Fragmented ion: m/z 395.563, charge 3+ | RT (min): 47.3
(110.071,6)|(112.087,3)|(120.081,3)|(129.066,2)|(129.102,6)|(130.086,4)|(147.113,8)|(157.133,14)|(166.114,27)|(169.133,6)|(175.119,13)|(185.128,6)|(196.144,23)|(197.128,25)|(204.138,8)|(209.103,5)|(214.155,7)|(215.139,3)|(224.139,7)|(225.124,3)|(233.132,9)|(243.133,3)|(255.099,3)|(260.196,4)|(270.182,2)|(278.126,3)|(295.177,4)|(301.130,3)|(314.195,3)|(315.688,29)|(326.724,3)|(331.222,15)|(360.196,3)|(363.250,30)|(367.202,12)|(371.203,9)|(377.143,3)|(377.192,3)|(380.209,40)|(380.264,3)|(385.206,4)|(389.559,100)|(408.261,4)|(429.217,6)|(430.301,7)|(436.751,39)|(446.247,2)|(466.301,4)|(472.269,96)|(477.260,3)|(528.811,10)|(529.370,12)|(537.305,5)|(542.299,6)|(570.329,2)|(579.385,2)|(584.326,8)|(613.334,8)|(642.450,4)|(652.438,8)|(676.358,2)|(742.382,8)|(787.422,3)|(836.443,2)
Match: QLALEALDRR
Assignment confidence: 0.99
Mods: none; Calculated monoisotopic mass: 1183.6673 Da; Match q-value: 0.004; Neutral mass: 1183.667 Da; Residues whose order the peaks leave open: A6-L7
Assigned peaks: {"Imm-R-NH3": 112.09, "int LA-CO": 157.13, "y2++": 166.11, "y1+": 175.12, "int LA": 185.13, "a2+": 214.16, "int LE-CO": 215.14, "b2-H2O+": 224.14, "b2-NH3+": 225.12, "int LE": 243.13, "b3-H2O+": 295.18, "y2-NH3+": 314.20, "y5++": 315.69, "y2+": 331.22, "y6-H2O++": 371.20, "y6++": 380.21, "int ALEA": 385.21, "parent-H2O+++": 389.56, "b4-H2O+": 408.26, "y3-NH3+": 429.22, "y7++": 436.75, "y3+": 446.25, "y8++": 472.27, "y9++": 528.81, "b5-H2O+": 537.31, "y4-NH3+": 542.30, "y6-NH3+": 742.38, "b8-H2O+": 836.44}

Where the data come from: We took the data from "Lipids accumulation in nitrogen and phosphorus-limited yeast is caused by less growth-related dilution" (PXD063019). Species listed for the study: Yarrowia lipolytica and Rhodotorula toruloides. Conditions of this sample: strain: IFO0880; material: cells; method: label-free data-dependent acquisition, Orbitrap Fusion Lumos. For digestion, trypsin was used. Fragmentation was carried out by HCD.